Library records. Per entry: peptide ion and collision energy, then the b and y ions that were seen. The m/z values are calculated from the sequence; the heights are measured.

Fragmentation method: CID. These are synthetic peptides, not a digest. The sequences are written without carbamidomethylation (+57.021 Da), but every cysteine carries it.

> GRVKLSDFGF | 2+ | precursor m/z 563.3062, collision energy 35
166.086	57	y1
214.130	98	b2
223.108	154	y2
277.692	17	b5²⁺
313.198	88	b3
321.208	60	b6²⁺
370.176	341	y3
378.722	216	b7²⁺
407.211	155	y7²⁺
441.293	371	b4
452.256	618	b8²⁺
456.745	4	y8²⁺
480.767	460	b9²⁺
485.203	26	y4
534.795	22	y9²⁺
554.377	337	b5
572.235	64	y5
641.409	197	b6
685.319	86	y6
756.436	999	b7
813.414	167	y7
903.505	195	b8
912.483	91	y8
960.526	120	b9

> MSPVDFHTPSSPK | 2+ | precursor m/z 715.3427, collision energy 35
219.080	3	b2
244.166	23	y2
316.133	4	b3
331.198	9	y3
377.198	1	y7²⁺
415.201	8	b4
418.230	4	y4
450.732	2	y8²⁺
458.205	1	b8²⁺
506.731	2	b9²⁺
508.246	21	y9²⁺
515.282	144	y5
530.228	23	b5
557.780	9	y10²⁺
593.763	3	b11²⁺
606.306	999	y11²⁺
616.330	109	y6
642.290	6	b12²⁺
649.822	72	y12²⁺
677.296	22	b6
753.389	88	y7
814.355	55	b7
900.457	111	y8
915.403	91	b8
1012.456	1	b9
1015.484	113	y9
1099.488	7	b10
1114.553	19	y10
1186.520	30	b11
1211.605	42	y11
1283.573	4	b12
1298.638	7	y12

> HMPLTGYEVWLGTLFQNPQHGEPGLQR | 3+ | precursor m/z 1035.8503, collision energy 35
350.193	13	y6²⁺
473.283	12	y4
511.262	7	y9²⁺
514.747	29	b9²⁺
570.336	999	y5
580.291	44	b5
616.810	109	y11²⁺
637.313	11	b6
664.329	125	b11²⁺
680.839	60	y12²⁺
699.378	78	y6
743.363	83	b13²⁺
756.400	508	y7
800.376	163	b7
810.916	26	y14²⁺
861.440	223	y15²⁺
873.440	70	b15²⁺
889.950	260	y16²⁺
893.459	141	y8
929.419	237	b8
937.469	60	b16²⁺
1028.487	171	b9
1043.017	56	b18²⁺
1089.066	57	y19²⁺
1118.570	523	y10
1153.587	74	y20²⁺
1214.566	102	b10
1232.613	229	y11
1235.119	152	y21²⁺
1268.608	861	b22²⁺
1327.650	111	b11
1370.696	166	y24²⁺
1384.672	58	b12
1466.216	42	b26²⁺
1507.740	206	y13
1598.804	31	b14
1620.824	48	y14
1721.872	52	y15
1745.872	54	b15
1778.893	102	y16
1873.931	20	b16
1891.977	18	y17
1987.974	29	b17

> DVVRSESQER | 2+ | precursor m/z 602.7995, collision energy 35
175.119	35	y1
215.103	38	b2
279.156	1	b5²⁺
304.162	14	y2
314.171	12	b3
387.193	3	b7²⁺
432.220	17	y3
446.218	28	y7²⁺
451.222	3	b8²⁺
470.272	56	b4
495.752	46	y8²⁺
515.744	5	b9²⁺
519.252	195	y4
545.286	999	y9²⁺
557.304	21	b5
648.295	39	y5
686.347	143	b6
735.327	189	y6
773.379	30	b7
891.428	1	y7
901.437	57	b8
990.496	1	y8
1030.480	152	b9

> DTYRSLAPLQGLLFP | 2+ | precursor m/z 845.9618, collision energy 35
263.139	18	y2
376.223	6	y3
380.145	1	b3
404.203	2	b7²⁺
489.307	9	y4
509.272	5	b9²⁺
536.246	8	b4
546.329	18	y5
573.301	10	b10²⁺
623.278	9	b5
656.393	84	y12²⁺
658.354	79	b12²⁺
674.387	19	y6
736.362	36	b6
787.471	107	y7
788.430	999	b14²⁺
788.448	999	y14²⁺
807.400	136	b7
884.524	96	y8
904.452	4	b8
955.561	20	y9
1017.536	9	b9
1068.645	1	y10
1145.595	10	b10
1155.677	7	y11
1202.616	8	b11
1311.778	1	y12
1315.700	22	b12
1428.785	54	b13
1575.853	8	b14
1575.889	8	y14

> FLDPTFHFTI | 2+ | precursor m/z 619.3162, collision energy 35
233.150	416	y2
261.160	318	b2
376.187	480	b3
380.218	18	y3
383.200	7	y6²⁺
429.711	4	b7²⁺
431.727	69	y7²⁺
473.239	9	b4
489.240	175	y8²⁺
503.245	19	b8²⁺
517.277	89	y4
545.782	32	y9²⁺
553.769	657	b9²⁺
574.287	29	b5
664.345	35	y5
721.356	67	b6
765.393	27	y6
858.414	54	b7
862.446	864	y7
977.473	999	y8
1005.483	66	b8
1090.557	17	y9
1106.531	104	b9

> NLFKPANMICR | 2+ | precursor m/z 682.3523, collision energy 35
228.134	25	b2
300.679	1	b5²⁺
335.150	7	y2
336.197	1	b6²⁺
347.162	3	y5²⁺
375.203	184	b3
393.219	1	b7²⁺
431.207	22	y7²⁺
448.234	11	y3
495.255	94	y8²⁺
503.298	5	b4
515.281	1	b9²⁺
568.789	121	y9²⁺
579.274	15	y4
595.296	3	b10²⁺
600.350	8	b5
625.331	23	y10²⁺
671.388	8	b6
693.317	17	y5
764.354	22	y6
785.430	4	b7
861.407	999	y7
916.471	4	b8
989.502	145	y8
1029.555	7	b9
1136.570	69	y9
1189.586	6	b10
1249.654	1	y10

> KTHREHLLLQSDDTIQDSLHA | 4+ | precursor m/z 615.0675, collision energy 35
184.108	7	b3²⁺
214.119	10	y4²⁺
218.122	14	b5³⁺
227.114	66	y2
230.150	9	b2
262.159	5	b4²⁺
263.809	6	b6³⁺
271.632	19	y5²⁺
326.680	56	b5²⁺
335.661	161	y6²⁺
339.198	29	b8³⁺
340.198	51	y3
367.209	15	b3
376.893	7	b9³⁺
392.203	116	y7²⁺
395.209	28	b6²⁺
419.579	35	b10³⁺
427.230	103	y4
448.590	28	b11³⁺
500.241	128	y9²⁺
508.293	92	b8²⁺
525.274	140	b13³⁺
542.257	402	y5
558.957	311	b14³⁺
564.835	75	b9²⁺
596.651	490	b15³⁺
601.270	257	y11²⁺
645.653	32	y17³⁺
652.353	82	b5
665.299	11	y12²⁺
670.315	999	y6
672.381	171	b11²⁺
677.680	160	b17³⁺
706.691	119	b18³⁺
743.373	100	y19³⁺
744.385	160	b19³⁺
778.384	107	y14²⁺
783.400	143	y7
787.408	305	b13²⁺
789.411	95	b6
837.932	711	b14²⁺
884.447	31	y8
894.474	321	b15²⁺
902.495	17	b7
903.455	11	y16²⁺
958.503	10	b16²⁺
999.474	22	y9
1015.580	8	b8
1059.532	6	b18²⁺
1114.501	9	y10
1114.556	9	y19²⁺
1128.664	7	b9
1201.533	1	y11
1256.722	1	b10
1343.754	1	b11

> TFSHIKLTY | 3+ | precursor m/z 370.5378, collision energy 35
182.081	112	y1
237.111	39	b4²⁺
249.123	80	b2
262.658	9	y4²⁺
283.129	17	y2
293.653	5	b5²⁺
319.200	32	y5²⁺
336.155	5	b3
387.729	48	y6²⁺
396.213	7	y3
414.242	26	b7²⁺
431.245	999	y7²⁺
464.766	128	b8²⁺
473.214	70	b4
504.779	388	y8²⁺
524.308	59	y4
586.298	4	b5
637.392	39	y5
714.393	2	b6
774.451	4	y6
827.477	3	b7
861.483	1	y7

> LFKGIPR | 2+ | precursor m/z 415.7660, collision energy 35
175.119	55	y1
223.642	1	b4²⁺
261.160	132	b2
272.172	112	y2
280.184	2	b5²⁺
285.690	691	y5²⁺
328.710	4	b6²⁺
359.224	356	y6²⁺
385.256	87	y3
389.255	44	b3
442.277	999	y4
446.276	40	b4
559.360	80	b5
570.372	633	y5
656.413	33	b6
717.441	35	y6

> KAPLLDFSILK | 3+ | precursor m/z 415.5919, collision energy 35
130.602	33	y2²⁺
147.113	95	y1
149.100	1	b3²⁺
187.144	7	y3²⁺
200.139	108	b2
205.642	7	b4²⁺
230.660	36	y4²⁺
260.197	102	y2
262.184	385	b5²⁺
297.192	18	b3
304.194	408	y5²⁺
319.697	326	b6²⁺
361.708	614	y6²⁺
373.281	145	y3
393.231	627	b7²⁺
410.276	111	b4
436.747	98	b8²⁺
460.313	385	y4
493.289	65	b9²⁺
523.318	482	y9²⁺
523.360	482	b5
549.832	138	b10²⁺
607.381	553	y5
638.387	306	b6
722.408	999	y6
785.456	15	b7
835.492	17	y7
872.488	8	b8
985.572	19	b9

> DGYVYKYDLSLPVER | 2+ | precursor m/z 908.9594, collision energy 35
304.162	7	y2
336.119	136	b3
403.230	3	y3
407.245	21	y7²⁺
435.187	82	b4
445.208	1	b7²⁺
500.283	317	y4
546.290	1	y9²⁺
559.264	3	b9²⁺
598.251	68	b5
610.338	75	y10²⁺
613.367	156	y5
659.322	1	b11²⁺
691.869	164	y11²⁺
700.399	269	y6
726.346	25	b6
741.404	112	y12²⁺
757.382	2	b13²⁺
813.483	420	y7
821.904	6	b14²⁺
822.935	49	y13²⁺
851.446	975	y14²⁺
889.409	203	b7
928.510	429	y8
1004.436	210	b8
1091.573	999	y9
1117.520	79	b9
1204.552	63	b10
1219.668	347	y10
1317.636	137	b11
1382.731	329	y11
1414.689	2	b12
1481.800	38	y12
1513.757	7	b13
1642.800	35	b14

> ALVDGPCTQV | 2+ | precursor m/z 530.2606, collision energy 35
185.128	189	b2
246.145	98	y2
284.197	999	b3
347.193	162	y3
399.224	367	b4
456.245	180	b5
507.223	326	y4
553.298	22	b6
604.276	161	y5
661.297	209	y6
713.329	269	b7
776.324	536	y7
814.376	177	b8
875.393	42	y8
942.435	300	b9
988.477	8	y9